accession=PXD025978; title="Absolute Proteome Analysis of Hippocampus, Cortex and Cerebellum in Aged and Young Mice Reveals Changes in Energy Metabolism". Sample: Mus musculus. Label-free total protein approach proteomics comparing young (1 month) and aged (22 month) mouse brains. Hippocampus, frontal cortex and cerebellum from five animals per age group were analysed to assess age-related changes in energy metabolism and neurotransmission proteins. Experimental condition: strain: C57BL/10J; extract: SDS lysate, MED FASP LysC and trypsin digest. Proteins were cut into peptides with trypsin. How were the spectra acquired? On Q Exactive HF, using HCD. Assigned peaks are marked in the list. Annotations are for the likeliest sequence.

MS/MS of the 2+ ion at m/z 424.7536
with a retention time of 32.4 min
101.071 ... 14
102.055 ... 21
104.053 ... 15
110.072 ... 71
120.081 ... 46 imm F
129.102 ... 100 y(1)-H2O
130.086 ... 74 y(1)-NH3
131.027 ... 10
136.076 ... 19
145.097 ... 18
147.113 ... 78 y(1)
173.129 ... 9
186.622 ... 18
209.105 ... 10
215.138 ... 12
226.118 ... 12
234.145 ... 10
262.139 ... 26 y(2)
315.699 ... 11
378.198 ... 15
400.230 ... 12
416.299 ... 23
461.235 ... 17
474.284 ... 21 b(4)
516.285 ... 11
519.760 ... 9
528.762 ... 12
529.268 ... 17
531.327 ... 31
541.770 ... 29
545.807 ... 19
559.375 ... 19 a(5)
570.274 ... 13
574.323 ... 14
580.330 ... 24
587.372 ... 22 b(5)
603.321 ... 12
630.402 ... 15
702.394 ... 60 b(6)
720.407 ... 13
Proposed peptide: FRAVLDK
How sure: fairly confident
Formula: C39H65N11O10
Precursor mass error: +1.2 ppm
Explained intensity: 45%
Cleavages seen: 3 of 6
From protein: Programmed cell death 6-interacting protein (Pdcd6ip, Q9WU78)
Taxon: Mus musculus
Neutral mass: 847.493 Da